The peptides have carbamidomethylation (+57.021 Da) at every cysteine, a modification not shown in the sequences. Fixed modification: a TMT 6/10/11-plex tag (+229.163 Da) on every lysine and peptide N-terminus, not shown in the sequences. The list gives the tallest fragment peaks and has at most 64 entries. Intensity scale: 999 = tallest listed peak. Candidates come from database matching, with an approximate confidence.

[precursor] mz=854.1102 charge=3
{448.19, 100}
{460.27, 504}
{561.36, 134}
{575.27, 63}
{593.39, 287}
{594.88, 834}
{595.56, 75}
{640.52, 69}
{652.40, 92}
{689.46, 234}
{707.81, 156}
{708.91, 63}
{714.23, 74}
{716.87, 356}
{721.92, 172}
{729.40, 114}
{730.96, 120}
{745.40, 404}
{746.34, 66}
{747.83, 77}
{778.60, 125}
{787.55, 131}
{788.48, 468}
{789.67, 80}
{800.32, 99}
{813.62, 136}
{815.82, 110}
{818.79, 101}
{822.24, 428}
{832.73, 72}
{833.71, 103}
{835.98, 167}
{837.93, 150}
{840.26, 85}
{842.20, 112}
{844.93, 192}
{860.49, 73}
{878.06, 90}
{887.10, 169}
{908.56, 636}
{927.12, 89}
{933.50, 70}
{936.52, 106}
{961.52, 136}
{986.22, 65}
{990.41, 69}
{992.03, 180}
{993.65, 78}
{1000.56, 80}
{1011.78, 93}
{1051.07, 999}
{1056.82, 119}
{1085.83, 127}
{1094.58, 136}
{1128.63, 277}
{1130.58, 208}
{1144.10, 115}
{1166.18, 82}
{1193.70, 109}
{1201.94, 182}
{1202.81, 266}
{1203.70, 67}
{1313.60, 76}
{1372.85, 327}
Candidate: AFIQVPQDEDARTDAVDSVVR
Conf.: 99%
Modifications: only the fixed ones
Formula: C107[13C]4H179N30[15N]O38
Theoretical neutral mass: 2559.3132 Da
Error: -1.7 ppm
Backbone bonds with an ion: 16 of 20
Protein match: Staphylococcal nuclease domain-containing protein 1 (Snd1, Q66X93)
Position in protein: 798-818
Species: Rattus norvegicus
Neutral mass: 2559.309 Da
Residues the ladder does not order: P6-D8, A11-R12, A15-V16
Labelled peaks:
448.19 b2
460.27 y4
561.36 b3
575.27 y5
594.88 y11++
652.40 y12++
689.46 b4
707.81 y13-H2O++
716.87 y13++
745.40 y7
746.34 y7 M+1
788.48 b5
789.67 b5 M+1
800.32 b12++
860.49 y8
878.06 y16-H2O++
887.10 y16++
908.56 b14++
936.52 y17++
961.52 y9
993.65 b16++
1000.56 y18++
1051.07 b17++
1094.58 b18++
1128.63 b8
1130.58 y20++
1144.10 b19++
1193.70 b20++
1372.85 b10

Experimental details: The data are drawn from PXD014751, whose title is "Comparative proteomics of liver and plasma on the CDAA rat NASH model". Sample: Rattus norvegicus. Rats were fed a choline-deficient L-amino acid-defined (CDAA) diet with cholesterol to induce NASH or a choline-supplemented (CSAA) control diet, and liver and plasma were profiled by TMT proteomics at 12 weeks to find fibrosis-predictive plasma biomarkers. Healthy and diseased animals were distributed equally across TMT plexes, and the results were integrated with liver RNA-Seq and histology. Sample details: strain: Han Wistar (RjHan:WI); time: 12 weeks on diet; diet: CDAA and CSAA animals mixed in one TMT plex. Protease used: trypsin. MS instrument: Orbitrap Fusion Lumos | fragmentation: CID. Fragment masses are of low resolution, good to about 0.5 m/z.